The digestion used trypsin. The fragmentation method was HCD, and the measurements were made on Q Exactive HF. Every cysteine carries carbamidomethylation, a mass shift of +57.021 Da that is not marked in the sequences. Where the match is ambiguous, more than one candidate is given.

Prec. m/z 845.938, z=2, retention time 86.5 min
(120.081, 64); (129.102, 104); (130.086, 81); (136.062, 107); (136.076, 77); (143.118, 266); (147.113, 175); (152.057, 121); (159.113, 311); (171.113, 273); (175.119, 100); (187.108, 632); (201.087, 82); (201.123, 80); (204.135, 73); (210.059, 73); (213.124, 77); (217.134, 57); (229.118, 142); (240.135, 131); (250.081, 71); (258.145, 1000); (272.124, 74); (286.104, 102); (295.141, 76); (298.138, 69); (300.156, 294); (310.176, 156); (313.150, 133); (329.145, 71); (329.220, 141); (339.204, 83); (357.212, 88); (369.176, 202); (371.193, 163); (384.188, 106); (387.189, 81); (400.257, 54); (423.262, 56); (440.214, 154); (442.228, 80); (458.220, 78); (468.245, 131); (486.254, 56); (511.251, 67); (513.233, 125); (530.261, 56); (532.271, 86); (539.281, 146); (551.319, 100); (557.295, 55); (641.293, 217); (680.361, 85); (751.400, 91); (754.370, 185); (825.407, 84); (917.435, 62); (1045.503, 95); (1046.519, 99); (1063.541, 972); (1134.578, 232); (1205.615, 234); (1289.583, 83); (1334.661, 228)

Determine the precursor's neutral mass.
First m/z − 1.00728, then × 2: 1689.861 Da.

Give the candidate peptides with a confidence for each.
SVAVEAAPSQAEQIYK
Est. probability: 99%
Next best: none found

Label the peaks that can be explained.
mz,ion
147.113,y1
310.176,y2
423.262,y3
551.319,y4
680.361,y5
751.400,y6
1063.541,y9
532.271,y9 2+
1134.578,y10
1205.615,y11
1334.661,y12
187.108,b2
258.145,b3
357.212,b4
486.254,b5
557.295,b6
129.102,y1-H2O
130.086,y1-NH3
1046.519,y9-NH3
240.135,b3-H2O
339.204,b4-H2O
468.245,b5-H2O
539.281,b6-H2O
159.113,a2
329.220,a4
143.118,internal-VA-CO
171.113,internal-VA
201.087,internal-EA
201.123,internal-VE-CO
229.118,internal-VE
272.124,internal-EAA
295.141,internal-PSQ-H2O
300.156,internal-AVE
313.150,internal-PSQ
329.145,internal-QAE
369.176,internal-EAAP
371.193,internal-EQI
384.188,internal-APSQ
442.228,internal-AEQI
513.233,internal-PSQAE
641.293,internal-PSQAEQ
136.076,imm(Y)

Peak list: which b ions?
b2, b3, b4, b5 and b6.

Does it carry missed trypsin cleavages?
Zero missed sites.